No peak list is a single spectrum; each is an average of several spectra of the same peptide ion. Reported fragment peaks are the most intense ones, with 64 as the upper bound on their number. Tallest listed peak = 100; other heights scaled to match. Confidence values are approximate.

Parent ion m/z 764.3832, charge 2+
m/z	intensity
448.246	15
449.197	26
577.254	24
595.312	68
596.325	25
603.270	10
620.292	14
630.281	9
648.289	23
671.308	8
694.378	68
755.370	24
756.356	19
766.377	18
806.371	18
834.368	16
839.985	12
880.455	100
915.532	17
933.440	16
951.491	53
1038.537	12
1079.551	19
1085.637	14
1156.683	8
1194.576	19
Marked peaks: 448.246 is y4; 595.312 is y5; 694.378 is y6; 880.455 is y7; 951.491 is y8; 1079.551 is y9; 1194.576 is y10; 449.197 is b4; 577.254 is b5; 648.289 is b6; 834.368 is b7; 933.440 is b8; 630.281 is b6-H2O; 620.292 is a6; 806.371 is a7; 755.370 is precursor-H2O²⁺; 596.325 is y5 iso1
Assignment: YGLDQAWVFSVSR, confident
Molecular formula: C71H102N18O20
Monoisotopic mass: 1526.7518 Da
Share of listed intensity explained: 82%
Stretches of unproven order: Y1-L3, S10-R13

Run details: The sample was obtained from Zea mays. Fragmented using CID.